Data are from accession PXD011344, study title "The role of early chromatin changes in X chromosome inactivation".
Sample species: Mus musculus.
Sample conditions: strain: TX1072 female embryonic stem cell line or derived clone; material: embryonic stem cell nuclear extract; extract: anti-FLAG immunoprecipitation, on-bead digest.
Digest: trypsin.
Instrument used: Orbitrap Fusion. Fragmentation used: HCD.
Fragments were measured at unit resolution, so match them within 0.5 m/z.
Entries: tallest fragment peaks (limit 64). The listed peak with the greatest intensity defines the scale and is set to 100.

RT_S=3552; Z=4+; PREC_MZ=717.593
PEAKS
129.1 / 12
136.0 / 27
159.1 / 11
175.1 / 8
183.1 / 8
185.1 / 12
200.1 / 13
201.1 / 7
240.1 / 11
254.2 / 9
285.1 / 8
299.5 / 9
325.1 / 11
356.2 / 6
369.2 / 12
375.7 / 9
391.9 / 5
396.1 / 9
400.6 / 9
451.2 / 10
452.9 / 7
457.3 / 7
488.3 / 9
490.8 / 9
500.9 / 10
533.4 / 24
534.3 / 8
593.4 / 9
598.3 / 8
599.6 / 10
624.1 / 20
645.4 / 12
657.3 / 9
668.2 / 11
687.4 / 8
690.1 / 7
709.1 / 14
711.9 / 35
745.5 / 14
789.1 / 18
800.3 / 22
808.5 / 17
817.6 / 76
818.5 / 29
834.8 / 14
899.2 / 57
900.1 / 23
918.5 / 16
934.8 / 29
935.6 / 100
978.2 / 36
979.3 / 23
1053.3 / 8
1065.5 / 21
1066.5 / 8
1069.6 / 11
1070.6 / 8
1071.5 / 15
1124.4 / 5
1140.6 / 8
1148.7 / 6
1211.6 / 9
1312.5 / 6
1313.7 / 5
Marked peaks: y1 +R at 175.1; y3++ +SC at 183.1; y11++ at 645.4; y13++ +SI at 745.5; y14++ +S at 789.1; y15++ +G at 817.6; y16++ +Y at 899.2; y17++ +A at 934.8; y18++ +S at 978.2; b4 at 451.2; b5 +M(ox) at 598.3; b5++ at 299.5; b7 +SD at 800.3; b8++ +L at 457.3; b9++ +S at 500.9; b10 +A at 1071.5; y15-H2O++ at 808.5; a6 at 657.3; Y immonium at 136.0
Best candidate: HEALM(ox)SDLSAYGSSIQALREQAQSCR
Posterior probability: 0.90
Runners-up: -
Mods: oxidation on M5
Calculated monoisotopic mass: 2866.3338 Da
Explained intensity: 39%
Cleavages seen: 12 of 25
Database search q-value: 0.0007
Protein: Spectrin alpha chain, non-erythrocytic 1 (Sptan1, P16546)
Protein's organism: Mus musculus
Order not shown by the fragments: H1-L4, S6-D7, S14-I15, Q16-Q23, S24-C25